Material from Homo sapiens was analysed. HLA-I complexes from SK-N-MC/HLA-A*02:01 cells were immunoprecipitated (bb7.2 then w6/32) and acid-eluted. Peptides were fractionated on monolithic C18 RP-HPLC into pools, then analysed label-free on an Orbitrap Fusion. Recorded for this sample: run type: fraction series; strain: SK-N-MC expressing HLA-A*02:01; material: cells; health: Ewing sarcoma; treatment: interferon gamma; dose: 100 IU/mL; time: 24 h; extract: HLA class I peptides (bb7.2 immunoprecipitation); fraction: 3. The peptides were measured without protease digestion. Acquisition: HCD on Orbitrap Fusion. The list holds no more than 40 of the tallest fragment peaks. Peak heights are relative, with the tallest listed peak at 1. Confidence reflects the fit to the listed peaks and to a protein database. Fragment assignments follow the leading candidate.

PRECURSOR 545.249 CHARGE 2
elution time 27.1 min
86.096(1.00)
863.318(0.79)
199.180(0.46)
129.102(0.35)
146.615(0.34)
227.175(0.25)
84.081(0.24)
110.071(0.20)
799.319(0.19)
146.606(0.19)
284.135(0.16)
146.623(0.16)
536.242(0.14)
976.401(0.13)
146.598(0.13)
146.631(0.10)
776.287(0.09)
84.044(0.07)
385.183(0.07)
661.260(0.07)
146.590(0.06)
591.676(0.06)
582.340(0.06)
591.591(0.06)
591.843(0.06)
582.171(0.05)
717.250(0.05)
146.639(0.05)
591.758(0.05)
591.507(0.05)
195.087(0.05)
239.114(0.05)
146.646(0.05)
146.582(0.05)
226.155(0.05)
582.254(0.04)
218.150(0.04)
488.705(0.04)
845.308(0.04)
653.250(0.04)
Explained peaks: 284.135 -> y3 +HGA, 385.183 -> y4 +T, 661.260 -> y6 +M(+15.99)E, 776.287 -> y7 +D, 863.318 -> y8 +S, 976.401 -> y9 +L, 488.705 -> y9²⁺, 227.175 -> b2 +IL, 799.319 -> y8-CH4SO, 845.308 -> y8-H2O, 199.180 -> a2, 536.242 -> prec-H2O²⁺, 195.087 -> HG internal, 239.114 -> TH internal, 84.044 -> imm. E-H2O, 86.096 -> imm. L/I, 110.071 -> imm. H
Candidates, best first: {"ILSDM(+15.99)ETHGA": "99%"}
Calculated monoisotopic mass: 1088.4808 Da
Source protein: Pappalysin-1 (PAPPA, Q13219)
Species: Homo sapiens
Measured neutral mass: 1088.483 Da
Residues the ladder does not order: M5-E6, H8-A10